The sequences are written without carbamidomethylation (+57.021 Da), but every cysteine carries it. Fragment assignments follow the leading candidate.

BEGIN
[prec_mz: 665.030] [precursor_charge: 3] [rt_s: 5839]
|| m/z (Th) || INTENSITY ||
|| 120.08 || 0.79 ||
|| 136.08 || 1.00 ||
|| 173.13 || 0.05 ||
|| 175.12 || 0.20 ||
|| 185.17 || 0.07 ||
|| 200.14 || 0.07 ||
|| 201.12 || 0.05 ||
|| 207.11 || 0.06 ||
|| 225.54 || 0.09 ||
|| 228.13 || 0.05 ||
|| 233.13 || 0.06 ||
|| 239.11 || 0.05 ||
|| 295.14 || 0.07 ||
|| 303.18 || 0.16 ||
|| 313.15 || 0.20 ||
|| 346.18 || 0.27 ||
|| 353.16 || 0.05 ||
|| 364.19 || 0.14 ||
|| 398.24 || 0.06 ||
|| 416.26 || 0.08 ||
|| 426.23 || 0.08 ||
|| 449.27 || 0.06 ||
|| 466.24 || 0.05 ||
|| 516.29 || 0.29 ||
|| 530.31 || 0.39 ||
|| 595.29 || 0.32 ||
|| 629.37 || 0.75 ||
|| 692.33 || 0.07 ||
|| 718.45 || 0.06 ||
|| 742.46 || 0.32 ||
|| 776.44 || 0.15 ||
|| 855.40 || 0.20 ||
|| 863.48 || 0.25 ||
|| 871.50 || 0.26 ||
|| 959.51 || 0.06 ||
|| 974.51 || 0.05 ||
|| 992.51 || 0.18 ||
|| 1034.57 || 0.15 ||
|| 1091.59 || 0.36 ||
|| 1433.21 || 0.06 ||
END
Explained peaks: 175.12 [y1], 303.18 [y2], 416.26 [y3], 530.31 [y4], 629.37 [y5], 742.46 [y6], 871.50 [y7], 1034.57 [y8], 1091.59 [y9], 201.12 [b2], 364.19 [b3], 346.18 [b3-H2O], 173.13 [a2], 200.14 [int(NI-CO)], 228.13 [int(NI)], 295.14 [int(PTN-H2O)], 313.15 [int(PTN)], 426.23 [int(LPTN)], 136.08 [Y immonium]
Call: LSYLPTNIGYELVNLQR (0.99)
PTMs: none
Elemental formula: C91H145N23O27
Intensity explained: 60%
Bonds covered: 11 of 16
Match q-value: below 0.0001
Measured neutral mass: 1992.068 Da
Residues whose order the peaks leave open: L1-S2, L4-I8

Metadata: The biological source of the sample is Solanum lycopersicum. Sample details: strain: Micro-Tom; material: stamens from 10 mm floral buds. Protein cleavage by trypsin. MS/MS acquired on Q Exactive.